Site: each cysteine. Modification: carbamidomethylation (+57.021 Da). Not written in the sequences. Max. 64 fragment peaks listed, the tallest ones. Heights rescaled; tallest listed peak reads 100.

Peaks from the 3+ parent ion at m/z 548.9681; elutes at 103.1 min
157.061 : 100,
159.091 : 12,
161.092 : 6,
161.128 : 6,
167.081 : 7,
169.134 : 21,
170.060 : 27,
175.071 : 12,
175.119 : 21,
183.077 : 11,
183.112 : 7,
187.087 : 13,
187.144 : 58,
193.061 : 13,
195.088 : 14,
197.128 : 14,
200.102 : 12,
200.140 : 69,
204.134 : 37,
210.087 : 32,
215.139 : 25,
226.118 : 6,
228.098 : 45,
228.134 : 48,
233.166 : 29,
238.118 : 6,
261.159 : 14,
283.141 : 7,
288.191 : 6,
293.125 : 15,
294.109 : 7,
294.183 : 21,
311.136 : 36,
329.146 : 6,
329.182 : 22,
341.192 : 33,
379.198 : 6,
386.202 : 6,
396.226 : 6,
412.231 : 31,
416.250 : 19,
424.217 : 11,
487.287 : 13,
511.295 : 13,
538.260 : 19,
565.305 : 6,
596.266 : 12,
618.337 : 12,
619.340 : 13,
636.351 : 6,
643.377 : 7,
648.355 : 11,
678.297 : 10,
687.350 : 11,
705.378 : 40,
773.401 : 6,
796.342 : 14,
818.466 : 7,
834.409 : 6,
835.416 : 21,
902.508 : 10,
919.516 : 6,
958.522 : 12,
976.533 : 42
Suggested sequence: (+27.99)-QATINIGTIGHVAHGK 90%
Modifications: formylation on the N-terminus
Formula: C71H117N23O22
Precursor error: +4.9 ppm
Share of listed intensity explained: 63%
Cleavages seen: 12 of 15
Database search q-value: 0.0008
Stretches of unproven order: I4-I6, G15-K16
Assigned peaks:
157.061 : 100 [b1],
159.091 : 12 [unassigned],
161.092 : 6 [unassigned],
161.128 : 6 [unassigned],
167.081 : 7 [unassigned],
169.134 : 21 [unassigned],
170.060 : 27 [unassigned],
175.071 : 12 [unassigned],
175.119 : 21 [unassigned],
183.077 : 11 [unassigned],
183.112 : 7 [unassigned],
187.087 : 13 [unassigned],
187.144 : 58 [internal-TI-CO],
193.061 : 13 [unassigned],
195.088 : 14 [internal-GH],
197.128 : 14 [internal-TI-H2O],
200.102 : 12 [a2],
200.140 : 69 [internal-IN-CO],
204.134 : 37 [y2],
210.087 : 32 [b2-H2O],
215.139 : 25 [internal-TI],
226.118 : 6 [unassigned],
228.098 : 45 [b2],
228.134 : 48 [internal-IN],
233.166 : 29 [unassigned],
238.118 : 6 [unassigned],
261.159 : 14 [unassigned],
283.141 : 7 [unassigned],
288.191 : 6 [unassigned],
293.125 : 15 [unassigned],
294.109 : 7 [unassigned],
294.183 : 21 [unassigned],
311.136 : 36 [b3-H2O],
329.146 : 6 [b3],
329.182 : 22 [internal-TIN],
341.192 : 33 [y3],
379.198 : 6 [unassigned],
386.202 : 6 [internal-NIGT],
396.226 : 6 [unassigned],
412.231 : 31 [y4],
416.250 : 19 [unassigned],
424.217 : 11 [b4-H2O],
487.287 : 13 [unassigned],
511.295 : 13 [y5],
538.260 : 19 [b5-H2O],
565.305 : 6 [unassigned],
596.266 : 12 [unassigned],
618.337 : 12 [unassigned],
619.340 : 13 [unassigned],
636.351 : 6 [unassigned],
643.377 : 7 [unassigned],
648.355 : 11 [y6],
678.297 : 10 [unassigned],
687.350 : 11 [unassigned],
705.378 : 40 [y7],
773.401 : 6 [unassigned],
796.342 : 14 [unassigned],
818.466 : 7 [y8],
834.409 : 6 [unassigned],
835.416 : 21 [unassigned],
902.508 : 10 [unassigned],
919.516 : 6 [y9],
958.522 : 12 [y10-H2O],
976.533 : 42 [y10]

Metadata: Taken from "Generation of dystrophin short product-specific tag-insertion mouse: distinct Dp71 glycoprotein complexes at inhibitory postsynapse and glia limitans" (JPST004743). Sample: Mus musculus. Proteins were proteolysed with trypsin. Instrument: Q Exactive; fragmentation: HCD.